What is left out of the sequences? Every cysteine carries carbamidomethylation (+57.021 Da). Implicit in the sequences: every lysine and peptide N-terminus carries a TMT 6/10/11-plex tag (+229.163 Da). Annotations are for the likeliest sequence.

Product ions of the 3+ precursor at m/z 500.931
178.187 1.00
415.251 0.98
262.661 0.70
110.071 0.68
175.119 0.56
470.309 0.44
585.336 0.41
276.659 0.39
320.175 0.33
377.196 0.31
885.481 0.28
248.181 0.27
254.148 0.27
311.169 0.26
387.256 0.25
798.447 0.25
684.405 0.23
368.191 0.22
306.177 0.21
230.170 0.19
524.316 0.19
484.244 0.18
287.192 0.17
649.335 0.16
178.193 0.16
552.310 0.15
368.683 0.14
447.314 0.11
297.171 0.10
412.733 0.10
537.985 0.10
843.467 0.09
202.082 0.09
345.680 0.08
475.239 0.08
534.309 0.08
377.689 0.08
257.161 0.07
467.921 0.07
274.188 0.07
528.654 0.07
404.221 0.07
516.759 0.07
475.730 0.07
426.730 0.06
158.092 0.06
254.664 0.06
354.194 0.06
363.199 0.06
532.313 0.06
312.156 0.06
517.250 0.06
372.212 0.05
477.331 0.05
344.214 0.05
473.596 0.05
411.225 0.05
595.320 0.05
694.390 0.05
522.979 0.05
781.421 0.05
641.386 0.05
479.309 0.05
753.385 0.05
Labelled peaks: imm H (110.071), y1-NH3 (158.092), y1 (175.119), SN internal (202.082), cleaved tag (230.170), y2-NH3 (257.161), y2 (274.188), b3 2+ (276.659), b1 (287.192), b4-H2O 2+ (311.169), b4 2+ (320.175), b5-H2O 2+ (368.191), b5-NH3 2+ (368.683), b5 2+ (377.196), a2 (387.256), b2 (415.251), b6 2+ (426.730), y4-CH4SO (470.309), y8 2+ (475.239), b7-NH3 2+ (475.730), b7 2+ (484.244), a3 (524.316), y4 (534.309), b3 (552.310), y5-CH4SO (585.336), y5 (649.335), y6-CH4SO (684.405), b5 (753.385), y7-CH4SO (798.447), y8-CH4SO (885.481)
Sequence: GQHSNVDM(+15.99)LVR
Estimated confidence: near certain
Mods: oxidation on M8 | Theoretical neutral mass: 1499.7718 Da | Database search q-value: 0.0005 | From protein: 4'-phosphopantetheine phosphatase (PANK4, Q9NVE7) | Position in protein: 245-255 | Protein's organism: Homo sapiens | Measured neutral mass: 1499.771 Da | Order taken from the database: M8-L9

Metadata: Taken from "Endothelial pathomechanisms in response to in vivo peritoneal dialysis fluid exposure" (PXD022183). In terms of species, the sample is from Homo sapiens. The digest was prepared with trypsin. Run on Q Exactive, fragmented with HCD.